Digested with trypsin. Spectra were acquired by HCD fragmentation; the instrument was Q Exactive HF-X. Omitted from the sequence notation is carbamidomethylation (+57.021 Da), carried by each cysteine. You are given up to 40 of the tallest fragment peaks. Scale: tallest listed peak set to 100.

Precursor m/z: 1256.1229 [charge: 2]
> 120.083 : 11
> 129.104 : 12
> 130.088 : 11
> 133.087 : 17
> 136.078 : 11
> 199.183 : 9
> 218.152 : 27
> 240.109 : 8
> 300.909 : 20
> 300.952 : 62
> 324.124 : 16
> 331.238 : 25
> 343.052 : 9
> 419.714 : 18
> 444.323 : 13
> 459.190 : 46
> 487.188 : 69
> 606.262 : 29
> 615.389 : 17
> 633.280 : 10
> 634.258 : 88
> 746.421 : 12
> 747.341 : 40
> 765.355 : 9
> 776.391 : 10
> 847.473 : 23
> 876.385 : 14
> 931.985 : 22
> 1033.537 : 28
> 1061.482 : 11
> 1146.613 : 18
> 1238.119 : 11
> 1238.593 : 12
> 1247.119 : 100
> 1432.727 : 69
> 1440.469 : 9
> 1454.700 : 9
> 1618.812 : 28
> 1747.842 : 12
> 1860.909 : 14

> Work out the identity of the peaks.
218.152 y2 +AK; 331.238 y3 +I; 444.323 y4 +I; 615.389 y6 +GN; 746.421 y7 +M; 847.473 y8 +T; 1033.537 y10 +GE; 1146.613 y11 +L; 1432.727 y14 +GDN; 1618.812 y16 +SV; 1747.842 y17 +E; 1860.909 y18 +L; 129.104 y1-H2O; 130.088 y1-NH3; 324.124 b3-NH3; 487.188 b4-NH3; 634.258 b5-NH3; 747.341 b6-NH3; 876.385 b7-NH3; 1061.482 b9-H2O; 1247.119 precursor-H2O++; 120.083 imm F; 136.078 imm Y

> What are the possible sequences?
{"QPDYFLESVGDNLGETMGNIIAK": "almost certain, 99%"}

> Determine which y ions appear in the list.
y2, y3, y4, y6, y7, y8, y10, y11, y14, y16, y17 and y18.

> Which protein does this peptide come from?
UDP-N-acetylglucosamine 2-epimerase (Non-hydrolyzing) (wecB, A0AAW9JSX2, Carnobacterium maltaromaticum), residues 57 to 79.

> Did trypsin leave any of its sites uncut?
No, none.

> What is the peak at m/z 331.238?
The identity of the m/z 331.238 peak is y3: the last 3 residues (IAK), charge 1+.